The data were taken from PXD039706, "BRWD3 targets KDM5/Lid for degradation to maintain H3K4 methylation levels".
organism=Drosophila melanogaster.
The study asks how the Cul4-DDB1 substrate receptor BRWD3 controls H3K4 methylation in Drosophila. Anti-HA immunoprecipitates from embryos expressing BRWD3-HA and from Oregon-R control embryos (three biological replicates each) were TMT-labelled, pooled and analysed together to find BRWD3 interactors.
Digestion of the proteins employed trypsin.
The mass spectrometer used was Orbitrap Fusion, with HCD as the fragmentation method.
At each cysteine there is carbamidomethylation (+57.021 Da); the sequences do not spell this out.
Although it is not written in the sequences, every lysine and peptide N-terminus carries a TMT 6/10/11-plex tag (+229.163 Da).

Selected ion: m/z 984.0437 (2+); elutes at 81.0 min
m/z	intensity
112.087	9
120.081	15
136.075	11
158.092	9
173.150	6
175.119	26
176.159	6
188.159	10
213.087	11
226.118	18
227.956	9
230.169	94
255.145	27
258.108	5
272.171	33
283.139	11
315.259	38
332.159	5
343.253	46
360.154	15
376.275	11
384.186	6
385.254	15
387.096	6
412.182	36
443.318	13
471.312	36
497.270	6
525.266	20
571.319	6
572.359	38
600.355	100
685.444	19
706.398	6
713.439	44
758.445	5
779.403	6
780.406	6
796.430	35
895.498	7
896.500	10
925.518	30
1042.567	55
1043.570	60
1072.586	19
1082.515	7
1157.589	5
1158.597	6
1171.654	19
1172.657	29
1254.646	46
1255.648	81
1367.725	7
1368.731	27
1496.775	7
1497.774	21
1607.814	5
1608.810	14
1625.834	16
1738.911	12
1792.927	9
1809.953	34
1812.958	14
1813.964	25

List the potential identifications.
LQELPDFVPQGEIPR
How sure: 99%

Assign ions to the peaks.
175.12 -> y1; 272.17 -> y2; 385.25 -> y3; 571.32 -> y5; 796.43 -> y7; 895.50 -> y8; 1042.57 -> y9; 1157.59 -> y10; 1254.65 -> y11; 1367.73 -> y12; 1496.78 -> y13; 343.25 -> b1; 471.31 -> b2; 600.36 -> b3; 713.44 -> b4; 925.52 -> b6; 1072.59 -> b7; 1171.65 -> b8; 158.09 -> y1-NH3; 255.15 -> y2-NH3; 497.27 -> y4-NH3; 779.40 -> y7-NH3; 1607.81 -> y14-NH3; 315.26 -> a1; 443.32 -> a2; 572.36 -> a3; 685.44 -> a4; 213.09 -> internal-PD; 226.12 -> internal-PQ; 258.11 -> internal-QE; 283.14 -> internal-PQG; 360.15 -> internal-PDF; 412.18 -> internal-PQGE; 525.27 -> internal-PQGEI; 112.09 -> Imm-R-NH3; 120.08 -> Imm-F; 230.17 -> tag ion; 1043.57 -> y9+i; 1158.60 -> y10+i

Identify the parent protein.
DNA replication licensing factor Mcm5 (Mcm5, Q9VGW6), residues 224 to 238.

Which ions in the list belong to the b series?
b1, b2, b3, b4, b6, b7 and b8.

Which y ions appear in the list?
y1, y2, y3, y5, y7, y8, y9, y10, y11, y12 and y13.